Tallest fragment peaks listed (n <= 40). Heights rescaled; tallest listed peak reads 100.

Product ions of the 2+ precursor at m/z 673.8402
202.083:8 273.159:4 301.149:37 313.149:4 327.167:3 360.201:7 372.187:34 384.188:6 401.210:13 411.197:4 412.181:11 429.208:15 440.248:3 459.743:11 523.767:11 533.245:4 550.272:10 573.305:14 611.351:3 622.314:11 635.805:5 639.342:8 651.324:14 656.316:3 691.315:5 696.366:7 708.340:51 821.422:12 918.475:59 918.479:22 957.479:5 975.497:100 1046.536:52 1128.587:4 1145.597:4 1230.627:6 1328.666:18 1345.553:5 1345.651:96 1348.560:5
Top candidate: SNVAGPLGTW(+3.99)NAR (prob. 90%)
PTMs: oxidation to kynurenine on W10
Precursor mass error: -5.9 ppm
Share of listed intensity explained: 69%
Source protein: Outer membrane autotransporter barrel domain protein (Amuc_0687, B2UPY9)
Position in protein: 982-994
Protein's organism: Akkermansia muciniphila
Precursor neutral mass: 1345.666 Da
Residues the ladder does not order: S1-N2, N11-R13
Matched peaks:
| m/z | ion |
|---|---|
| 975.497 | y9 |
| 1046.536 | y10 |
| 708.340 | y6 |
| 301.149 | b3 |
| 372.187 | b4 |
| 918.479 | y8 |
| 429.208 | b5 |
| 573.305 | y11(2+) |
| 651.324 | y5 |
| 401.210 | a5 |
| 821.422 | y7 |
| 459.743 | y8(2+) |
| 412.181 | b5-NH3 |
| 622.314 | b7-NH3 |
| 523.767 | y10(2+) |
| 550.272 | y4 |
| 202.083 | b2 |
| 639.342 | b7 |
| 696.366 | b8 |
| 360.201 | y3 |
| 957.479 | y9-H2O |
| 691.315 | y6-NH3 |
| 533.245 | y4-NH3 |
| 1145.597 | y11 |
| 411.197 | b5-H2O |
| 1128.587 | y11-NH3 |
| 611.351 | a7 |

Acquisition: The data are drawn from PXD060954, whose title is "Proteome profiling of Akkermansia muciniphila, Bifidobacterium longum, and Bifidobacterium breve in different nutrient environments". Sample organism: Akkermansia muciniphila ATCC BAA-835. Conditions of this sample: strain: ATCC BAA-835; treatment: monoculture; medium: BHI base medium; material: cell pellet; time: 24 h. The proteins underwent trypsin digestion. These spectra were measured on timsTOF Pro.